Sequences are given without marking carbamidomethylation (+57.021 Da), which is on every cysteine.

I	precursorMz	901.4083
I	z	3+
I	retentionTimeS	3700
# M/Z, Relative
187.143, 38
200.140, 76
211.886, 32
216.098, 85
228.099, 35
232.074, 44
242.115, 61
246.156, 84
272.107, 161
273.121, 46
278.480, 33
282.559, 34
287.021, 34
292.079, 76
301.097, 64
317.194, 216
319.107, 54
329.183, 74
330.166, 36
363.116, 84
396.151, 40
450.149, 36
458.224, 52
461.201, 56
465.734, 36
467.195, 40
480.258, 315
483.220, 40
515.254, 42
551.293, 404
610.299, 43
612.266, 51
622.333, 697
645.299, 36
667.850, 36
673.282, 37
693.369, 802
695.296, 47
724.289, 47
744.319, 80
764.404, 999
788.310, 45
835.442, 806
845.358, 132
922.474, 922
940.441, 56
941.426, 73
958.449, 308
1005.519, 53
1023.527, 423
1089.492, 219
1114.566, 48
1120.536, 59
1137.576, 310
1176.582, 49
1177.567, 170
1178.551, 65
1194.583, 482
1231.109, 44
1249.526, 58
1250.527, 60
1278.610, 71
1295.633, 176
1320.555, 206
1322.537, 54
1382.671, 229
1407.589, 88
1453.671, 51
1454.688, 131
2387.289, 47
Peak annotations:
* 200.140 = b2+
* 216.098 = NT internal
* 232.074 = CA internal
* 246.156 = y2+
* 273.121 = TGN internal
* 292.079 = MC internal
* 301.097 = CAS-H2O internal
* 317.194 = y3+
* 319.107 = CAS internal
* 329.183 = b3+
* 330.166 = DTI internal
* 363.116 = MCA internal
* 450.149 = MCAS internal
* 458.224 = b4+
* 480.258 = y4+
* 515.254 = b5+
* 551.293 = y5+
* 612.266 = b6-NH3+
* 622.333 = y6+
* 693.369 = y7+
* 695.296 = b13-H2O++
* 744.319 = b7+
* 764.404 = y8+
* 835.442 = y9+
* 845.358 = b8+
* 922.474 = y10+
* 940.441 = b9-H2O+
* 941.426 = b9-NH3+
* 958.449 = b9+
* 1005.519 = y11-H2O+
* 1023.527 = y11+
* 1089.492 = b10+
* 1120.536 = y12-NH3+
* 1137.576 = y12+
* 1176.582 = y13-H2O+
* 1177.567 = y13-NH3+
* 1194.583 = y13+
* 1249.526 = b11+
* 1250.527 = b11+ isotope
* 1278.610 = y14-NH3+
* 1295.633 = y14+
* 1320.555 = b12+
* 1382.671 = y15+
* 1407.589 = b13+
Best hit: AKEEGNDTIMCASTGNTSAAAAAYAAR
Probability: 99%
Next best: none
Modifications: only the fixed ones
Molecular formula: C108H176N34O43S2
Calculated monoisotopic mass: 2701.2072 Da
Protein match: Threonine synthase (thrC, P04990)
Protein's organism: Bacillus subtilis
Observed mass: 2701.203 Da
Residues the ladder does not order: A1-K2, N6-D7, A26-R27

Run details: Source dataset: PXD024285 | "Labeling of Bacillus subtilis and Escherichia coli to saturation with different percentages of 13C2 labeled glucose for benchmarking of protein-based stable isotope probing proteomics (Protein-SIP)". Organisms in this study: Escherichia coli and Bacillus subtilis subsp. subtilis 6051-HGW. Experimental condition: strain: ATCC 6051; material: cells; medium: Bacillus minimal medium with glucose; treatment: glucose-2-13C labeling; dose: 0% 13C2 glucose (natural abundance). The digesting enzyme was trypsin. Tandem mass spectra were obtained on Q Exactive Plus by means of HCD fragmentation.